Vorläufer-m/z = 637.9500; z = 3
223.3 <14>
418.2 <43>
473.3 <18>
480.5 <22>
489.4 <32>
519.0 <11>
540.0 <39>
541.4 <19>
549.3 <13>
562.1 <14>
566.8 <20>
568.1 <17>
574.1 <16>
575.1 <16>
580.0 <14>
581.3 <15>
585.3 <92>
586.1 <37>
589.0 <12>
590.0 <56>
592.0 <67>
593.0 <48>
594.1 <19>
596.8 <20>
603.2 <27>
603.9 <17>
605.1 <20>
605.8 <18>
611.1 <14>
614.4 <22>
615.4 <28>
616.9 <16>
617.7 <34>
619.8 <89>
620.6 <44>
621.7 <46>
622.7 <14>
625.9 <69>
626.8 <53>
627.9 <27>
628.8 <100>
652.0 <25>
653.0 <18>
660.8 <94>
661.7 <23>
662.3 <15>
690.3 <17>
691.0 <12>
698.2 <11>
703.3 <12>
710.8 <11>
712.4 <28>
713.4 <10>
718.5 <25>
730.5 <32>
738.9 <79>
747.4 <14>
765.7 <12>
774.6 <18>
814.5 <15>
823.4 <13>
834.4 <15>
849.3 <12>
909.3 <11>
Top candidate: SYNNLNQTEEETAENR (0.90)
Formula: C76H118N24O34; Monoisotopic mass: 1910.8242 Da; Precursor error: +2.1 ppm; Explained intensity: 27%; Protein: Uncharacterized protein (B2M23_17705, A0AAC9W4K1); Location: 408-423
Fragment matches: {"y3": 418.2, "y5": 590.0, "y9 2+": 540.0, "y10 2+": 603.9, "y11 2+": 660.8, "y13 2+": 774.6, "b5": 592.0, "b7": 834.4, "b12 2+": 712.4, "b5-H2O": 574.1, "b13-H2O 2+": 738.9, "y8 2+ or y4": 489.4}

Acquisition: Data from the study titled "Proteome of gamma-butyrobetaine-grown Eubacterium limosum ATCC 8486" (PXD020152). Derived from Eubacterium limosum. Experimental condition: strain: ATCC 8486; genome: CP019962.1; material: cells; treatment: gamma-butyrobetaine as growth substrate; dose: 50 mM; medium: defined anaerobic low salt medium. Proteins were proteolysed with trypsin. Mass spectrometer: Orbitrap Fusion. Low-resolution MS/MS; allow 0.5 m/z on fragment masses.